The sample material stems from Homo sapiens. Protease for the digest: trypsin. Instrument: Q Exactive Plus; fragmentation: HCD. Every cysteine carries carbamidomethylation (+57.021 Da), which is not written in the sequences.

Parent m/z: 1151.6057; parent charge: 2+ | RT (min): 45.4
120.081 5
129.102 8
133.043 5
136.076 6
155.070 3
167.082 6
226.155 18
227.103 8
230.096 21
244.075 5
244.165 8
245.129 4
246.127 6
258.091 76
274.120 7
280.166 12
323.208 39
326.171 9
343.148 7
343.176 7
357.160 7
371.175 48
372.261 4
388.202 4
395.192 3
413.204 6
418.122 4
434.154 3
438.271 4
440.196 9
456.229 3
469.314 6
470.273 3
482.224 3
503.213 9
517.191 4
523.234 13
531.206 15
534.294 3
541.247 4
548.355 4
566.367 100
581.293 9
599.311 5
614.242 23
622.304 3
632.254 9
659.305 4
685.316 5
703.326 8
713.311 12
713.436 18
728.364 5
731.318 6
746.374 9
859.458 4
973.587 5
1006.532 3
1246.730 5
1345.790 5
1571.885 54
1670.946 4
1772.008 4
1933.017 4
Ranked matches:
1. PCICTVPEVSSVFIFPPKPK (almost certain, 99%)
Mods: only the fixed ones; Share of listed intensity explained: 79%; Observed mass: 2301.197 Da; Residues whose order the peaks leave open: P1-C2, P7-E8, S10-V12, F13-I14, P19-K20
Ion assignments:
ion	m/z
y2+	244.165
y3+	372.261
y4+	469.314
y5+	566.367
y6+	713.436
y8+	973.587
y11+	1246.730
y12+	1345.790
y14+	1571.885
y15+	1670.946
y16+	1772.008
b2+	258.091
b3+	371.175
b4+	531.206
b5+	632.254
b6+	731.318
y1-H2O+	129.102
y2-H2O+	226.155
b5-H2O+	614.242
b6-H2O+	713.311
a2+	230.096
a3+	343.176
a4+	503.213
a6+	703.326
PE internal	227.103
FP internal	245.129
CI-CO internal	246.127
CI internal	274.120
PPK internal	323.208
VPE internal	326.171
PEVS internal	413.204
CIC internal	434.154
FPPK internal	470.273
F immonium	120.081
C(cam) immonium	133.043